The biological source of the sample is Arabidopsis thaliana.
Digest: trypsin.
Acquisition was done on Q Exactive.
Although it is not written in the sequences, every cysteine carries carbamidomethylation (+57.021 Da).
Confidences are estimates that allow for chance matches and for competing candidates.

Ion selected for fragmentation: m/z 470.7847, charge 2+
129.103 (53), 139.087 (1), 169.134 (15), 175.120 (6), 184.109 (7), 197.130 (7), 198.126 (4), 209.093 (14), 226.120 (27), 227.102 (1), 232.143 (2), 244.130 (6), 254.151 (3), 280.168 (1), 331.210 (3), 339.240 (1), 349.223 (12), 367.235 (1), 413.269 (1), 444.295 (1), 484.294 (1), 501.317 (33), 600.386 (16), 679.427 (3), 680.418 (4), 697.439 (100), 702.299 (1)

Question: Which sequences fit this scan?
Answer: DKPVGLGVR, 99%

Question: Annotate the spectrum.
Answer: 175.120 (y1), 331.210 (y3), 444.295 (y4), 501.317 (y5), 600.386 (y6), 697.439 (y7), 349.223 (y7^2+), 413.269 (y8^2+), 244.130 (b2), 484.294 (y5-NH3), 680.418 (y7-NH3), 226.120 (b2-H2O), 227.102 (b2-NH3), 169.134 (int. PV-CO), 197.130 (int. PV), 254.151 (int. PVG), 367.235 (int. PVGL)